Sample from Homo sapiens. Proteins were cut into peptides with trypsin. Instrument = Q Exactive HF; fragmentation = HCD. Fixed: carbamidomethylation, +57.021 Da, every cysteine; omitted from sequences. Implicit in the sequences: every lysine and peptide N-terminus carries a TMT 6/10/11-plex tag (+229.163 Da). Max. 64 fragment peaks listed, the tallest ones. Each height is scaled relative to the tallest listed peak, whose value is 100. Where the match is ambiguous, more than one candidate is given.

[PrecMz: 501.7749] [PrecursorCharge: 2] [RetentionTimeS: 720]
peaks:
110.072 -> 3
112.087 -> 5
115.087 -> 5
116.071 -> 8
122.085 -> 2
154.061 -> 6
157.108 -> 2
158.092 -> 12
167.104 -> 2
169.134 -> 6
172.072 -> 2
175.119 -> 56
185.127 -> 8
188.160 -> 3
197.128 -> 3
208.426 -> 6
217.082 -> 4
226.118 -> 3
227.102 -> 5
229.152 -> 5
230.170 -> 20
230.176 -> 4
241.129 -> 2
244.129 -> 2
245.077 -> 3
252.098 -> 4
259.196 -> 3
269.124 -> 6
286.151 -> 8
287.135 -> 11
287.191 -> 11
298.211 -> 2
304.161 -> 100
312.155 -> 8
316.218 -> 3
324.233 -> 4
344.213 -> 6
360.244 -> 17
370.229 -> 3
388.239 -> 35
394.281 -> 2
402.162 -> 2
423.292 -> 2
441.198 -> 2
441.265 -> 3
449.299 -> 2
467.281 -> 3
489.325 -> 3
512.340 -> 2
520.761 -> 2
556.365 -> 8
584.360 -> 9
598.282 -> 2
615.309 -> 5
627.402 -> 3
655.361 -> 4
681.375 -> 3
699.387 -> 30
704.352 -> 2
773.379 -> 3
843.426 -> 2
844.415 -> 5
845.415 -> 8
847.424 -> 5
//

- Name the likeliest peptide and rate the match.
  #1 GTPVDER (prob. 99%)

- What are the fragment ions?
  304.161 -> y2, 175.119 -> y1, 388.239 -> b2, 699.387 -> b5, 230.170 -> cleaved tag, 360.244 -> a2, 158.092 -> y1-NH3, 287.135 -> y2-NH3, 287.191 -> b1, 584.360 -> b4, 556.365 -> a4, 312.155 -> int(PVD), 286.151 -> y2-H2O, 169.134 -> int(PV-CO), 112.087 -> imm(R-NH3), 615.309 -> y5, 217.082 -> int(DE-CO), 370.229 -> b2-H2O, 245.077 -> int(DE), 259.196 -> a1, 197.128 -> int(PV), 467.281 -> b3-H2O, 681.375 -> b5-H2O, 402.162 -> y3-NH3, 598.282 -> y5-NH3, 157.108 -> y1-H2O, 441.198 -> int(PVDE)

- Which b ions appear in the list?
  b1, b2, b4 and b5.